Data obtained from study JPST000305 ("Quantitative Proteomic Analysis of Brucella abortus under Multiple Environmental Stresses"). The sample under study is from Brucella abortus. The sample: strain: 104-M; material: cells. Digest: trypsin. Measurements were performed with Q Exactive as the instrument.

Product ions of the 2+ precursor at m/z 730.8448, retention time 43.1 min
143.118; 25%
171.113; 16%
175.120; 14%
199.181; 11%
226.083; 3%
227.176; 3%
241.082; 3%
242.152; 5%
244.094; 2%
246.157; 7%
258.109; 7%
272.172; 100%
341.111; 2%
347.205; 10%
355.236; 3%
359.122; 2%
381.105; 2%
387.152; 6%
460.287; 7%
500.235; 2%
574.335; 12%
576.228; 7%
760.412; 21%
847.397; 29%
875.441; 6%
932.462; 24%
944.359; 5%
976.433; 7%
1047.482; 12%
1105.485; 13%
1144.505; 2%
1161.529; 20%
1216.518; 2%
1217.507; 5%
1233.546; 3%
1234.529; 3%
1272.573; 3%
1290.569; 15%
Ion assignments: a2 = 143.118, b2 = 171.113, y1 = 175.120, int. EN-H2O = 226.083, int. EN = 244.094, y2 = 246.157, int. END-H2O = 341.111, y3 = 347.205, int. END = 359.122, y4 = 460.287, y5 = 574.335, y6 = 760.412, y7 = 875.441, y8 = 932.462, y9 = 1047.482, y10-NH3 = 1144.505, y10 = 1161.529, y11-H2O = 1272.573, y11 = 1290.569
Candidate: AVENDGDWNLTAR 99%
Chemical formula: C61H93N19O23
Calculated monoisotopic mass: 1459.6692 Da
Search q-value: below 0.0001
Species: Brucella abortus
Order not shown by the fragments: A1-V2
Another precursor seems to contribute: ILQEEPSEFDPR, 2+, precursor 730.36. Ions: b2 = 227.176, y2 = 272.172, b3 = 355.236, y7 = 847.397, y8 = 976.433, y9 = 1105.485, y10 = 1233.546